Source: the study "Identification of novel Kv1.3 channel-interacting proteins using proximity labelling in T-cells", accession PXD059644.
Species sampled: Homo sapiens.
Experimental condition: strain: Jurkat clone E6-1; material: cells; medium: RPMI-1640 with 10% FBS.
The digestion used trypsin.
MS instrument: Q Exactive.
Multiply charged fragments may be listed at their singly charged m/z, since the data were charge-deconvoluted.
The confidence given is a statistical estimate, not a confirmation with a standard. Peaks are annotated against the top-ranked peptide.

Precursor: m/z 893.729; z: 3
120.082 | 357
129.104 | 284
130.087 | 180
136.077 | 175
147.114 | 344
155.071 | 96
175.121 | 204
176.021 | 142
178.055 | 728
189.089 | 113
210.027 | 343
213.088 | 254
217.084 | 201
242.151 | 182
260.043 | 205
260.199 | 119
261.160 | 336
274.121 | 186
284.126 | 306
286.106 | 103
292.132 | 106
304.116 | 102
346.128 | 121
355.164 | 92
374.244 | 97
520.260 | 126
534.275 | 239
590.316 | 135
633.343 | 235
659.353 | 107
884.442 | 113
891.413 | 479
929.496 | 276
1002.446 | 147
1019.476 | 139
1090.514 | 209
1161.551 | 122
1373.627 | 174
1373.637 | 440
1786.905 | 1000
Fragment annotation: y8 = 891.413 | y1 = 147.114 | int APD = 284.126 | y1-H2O = 129.104 | y10 = 1090.514 | b2 = 217.084 | y1-NH3 = 130.087 | y13 = 1373.627 | y9-NH3 = 1002.446 | y9 = 1019.476 | y5 = 590.316 | y11 = 1161.551 | int ESE = 346.128 | y2 = 260.199 | a2 = 189.089 | b3-H2O = 286.106 | b3 = 304.116 | int APDA = 355.164
Peptide: SESESVSATEDLAPDAAQGEDNSEIK (90%)
Bond coverage: 10 of 25 | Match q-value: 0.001 | From protein: Bridging integrator 2 (BIN2, Q9UBW5) | Location: 288-313 | Protein's organism: Homo sapiens | Precursor neutral mass: 2678.165 Da | Order not fixed by the main ion series: S1-E2, E4-A13, P14-D15, G19-D21, N22-E24